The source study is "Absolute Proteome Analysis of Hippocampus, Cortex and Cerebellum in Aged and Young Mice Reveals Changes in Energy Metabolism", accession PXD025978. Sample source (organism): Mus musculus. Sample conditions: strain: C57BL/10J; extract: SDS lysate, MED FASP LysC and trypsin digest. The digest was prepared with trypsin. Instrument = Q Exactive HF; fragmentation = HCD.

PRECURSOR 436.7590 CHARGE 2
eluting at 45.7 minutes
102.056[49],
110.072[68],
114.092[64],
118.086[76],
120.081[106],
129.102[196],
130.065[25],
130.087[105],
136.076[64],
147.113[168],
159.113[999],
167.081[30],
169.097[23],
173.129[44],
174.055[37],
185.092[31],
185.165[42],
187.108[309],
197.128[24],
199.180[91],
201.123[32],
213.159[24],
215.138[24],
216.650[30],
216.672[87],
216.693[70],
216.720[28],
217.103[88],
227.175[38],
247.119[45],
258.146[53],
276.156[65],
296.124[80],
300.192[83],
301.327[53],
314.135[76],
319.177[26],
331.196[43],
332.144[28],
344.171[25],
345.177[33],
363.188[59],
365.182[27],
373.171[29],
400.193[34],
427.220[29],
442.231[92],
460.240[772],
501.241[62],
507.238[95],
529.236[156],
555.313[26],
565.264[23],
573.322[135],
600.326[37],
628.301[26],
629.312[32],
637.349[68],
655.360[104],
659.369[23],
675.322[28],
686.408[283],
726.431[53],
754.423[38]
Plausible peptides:
1. SVLLPSEK: confident
Modifications: none
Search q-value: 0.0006
Organism: Mus musculus
Precursor neutral mass: 871.503 Da
Stretches of unproven order: S1-V2
Labelled peaks:
102.056[49] <E immonium>,
110.072[68] <?>,
114.092[64] <?>,
118.086[76] <?>,
120.081[106] <?>,
129.102[196] <y1-H2O>,
130.065[25] <?>,
130.087[105] <y1-NH3>,
136.076[64] <?>,
147.113[168] <y1>,
159.113[999] <a2>,
167.081[30] <int PS-H2O>,
169.097[23] <b2-H2O>,
173.129[44] <?>,
174.055[37] <?>,
185.092[31] <int PS>,
185.165[42] <int VL-CO>,
187.108[309] <b2>,
197.128[24] <?>,
199.180[91] <int LL-CO>,
201.123[32] <?>,
213.159[24] <int VL>,
215.138[24] <?>,
216.650[30] <?>,
216.672[87] <?>,
216.693[70] <?>,
216.720[28] <?>,
217.103[88] <?>,
227.175[38] <int LL>,
247.119[45] <?>,
258.146[53] <y2-H2O>,
276.156[65] <y2>,
296.124[80] <int PSE-H2O>,
300.192[83] <b3>,
301.327[53] <?>,
314.135[76] <int PSE>,
319.177[26] <?>,
331.196[43] <?>,
332.144[28] <?>,
344.171[25] <?>,
345.177[33] <y3-H2O>,
363.188[59] <y3>,
365.182[27] <?>,
373.171[29] <?>,
400.193[34] <?>,
427.220[29] <int LPSE>,
442.231[92] <y4-H2O>,
460.240[772] <y4>,
501.241[62] <?>,
507.238[95] <?>,
529.236[156] <?>,
555.313[26] <y5-H2O>,
565.264[23] <?>,
573.322[135] <y5>,
600.326[37] <?>,
628.301[26] <?>,
629.312[32] <?>,
637.349[68] <?>,
655.360[104] <?>,
659.369[23] <?>,
675.322[28] <?>,
686.408[283] <y6>,
726.431[53] <?>,
754.423[38] <?>